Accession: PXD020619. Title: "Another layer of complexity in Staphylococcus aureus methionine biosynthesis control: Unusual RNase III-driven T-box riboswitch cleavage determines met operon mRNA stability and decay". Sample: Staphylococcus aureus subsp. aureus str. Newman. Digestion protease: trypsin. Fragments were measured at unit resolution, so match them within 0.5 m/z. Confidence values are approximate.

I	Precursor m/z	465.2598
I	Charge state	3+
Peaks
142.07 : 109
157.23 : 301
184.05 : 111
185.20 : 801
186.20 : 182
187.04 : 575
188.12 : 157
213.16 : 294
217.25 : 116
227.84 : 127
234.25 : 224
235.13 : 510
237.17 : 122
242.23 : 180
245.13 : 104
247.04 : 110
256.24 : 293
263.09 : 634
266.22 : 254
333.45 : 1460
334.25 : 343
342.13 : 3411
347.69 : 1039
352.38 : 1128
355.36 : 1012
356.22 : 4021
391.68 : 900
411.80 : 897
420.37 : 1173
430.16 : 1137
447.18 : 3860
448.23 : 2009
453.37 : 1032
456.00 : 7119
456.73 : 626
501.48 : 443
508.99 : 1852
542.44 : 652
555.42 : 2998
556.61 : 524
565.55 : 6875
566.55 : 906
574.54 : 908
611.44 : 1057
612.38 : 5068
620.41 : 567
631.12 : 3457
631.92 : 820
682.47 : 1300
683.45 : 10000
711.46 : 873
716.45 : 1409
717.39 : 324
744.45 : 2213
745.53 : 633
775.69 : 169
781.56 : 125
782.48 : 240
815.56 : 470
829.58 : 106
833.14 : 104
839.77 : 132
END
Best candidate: DK(+8)VNFVQAEVTK(+8)
ID confidence: 99%
PTMs: a heavy SILAC label on K2 and a heavy SILAC label on K12; Molecular formula: C49[13C]12H100N12[15N]4O20; Error: -0.6 ppm; Intensity explained: 56%; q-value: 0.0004; Protein: Type II NADH:quinone oxidoreductase (SAV0941, Q99VE0); Protein positions: 74-85; Taxon: Staphylococcus aureus; Order taken from the database: D1-F5
What each peak is:
mz,ion
234.25,b2-H2O
235.13,b2-NH3
256.24,y2
333.45,y6-H2O(2+) or b3-H2O
342.13,y6(2+)
355.36,y3
356.22,b6(2+)
391.68,y7(2+)
420.37,b7(2+)
456.00,b8(2+)
555.42,y5
556.61,y5 iso1
611.44,b11-H2O(2+)
612.38,b5
620.41,b11(2+)
631.12,y11-H2O(2+)
683.45,y6
711.46,b6
782.48,y7